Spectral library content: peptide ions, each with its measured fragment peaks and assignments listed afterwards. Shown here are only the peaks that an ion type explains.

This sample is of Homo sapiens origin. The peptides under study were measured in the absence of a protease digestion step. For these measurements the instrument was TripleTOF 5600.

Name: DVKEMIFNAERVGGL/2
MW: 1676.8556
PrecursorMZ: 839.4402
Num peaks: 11
187.11 320 a2
472.23 316 b4
658.33 335 b11-H2O++
701.39 430 y7
732.39 294 y13++
815.46 301 y8
962.52 999 y9
1075.60 707 y10
1206.63 671 y11
1335.66 693 y12
1415.71 295 b12-NH3
How sure: 0.99

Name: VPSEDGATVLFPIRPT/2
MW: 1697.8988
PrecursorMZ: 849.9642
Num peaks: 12
429.17 508 int PSED
528.23 286 b5
583.36 999 y5
585.25 341 b6
730.43 541 y6
800.43 418 y15++
843.51 606 y7
942.58 728 y8
1043.65 887 y9
1114.67 301 y10
1171.68 872 y11
1286.70 683 y12
How sure: 0.99

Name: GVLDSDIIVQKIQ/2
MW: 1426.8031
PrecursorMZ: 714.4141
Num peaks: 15
129.10 640 a2
147.08 386 y1
260.16 535 y2
388.25 702 y3
469.32 627 int IVQK
499.27 824 y4-NH3
516.32 434 y4
587.27 443 b6
615.39 975 y5
728.47 999 y6
1040.54 334 b10
1043.63 334 y9
1158.65 602 y10
1168.64 604 b11
1281.75 532 b12
How sure: 0.99

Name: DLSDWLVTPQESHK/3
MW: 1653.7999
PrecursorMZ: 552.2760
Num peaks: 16
201.12 999 a2
229.12 173 b2
272.17 100 int WL-CO
300.17 61 int WL
371.20 83 y3
389.14 222 int SDW
502.23 61 int LSDW
707.35 69 y6-H2O
713.86 459 y12++
714.35 66 y12++ iso1
725.36 412 y6
826.41 383 y7
925.48 286 y8
1038.55 165 y9
1224.62 79 y10
1339.68 79 y11
How sure: 0.99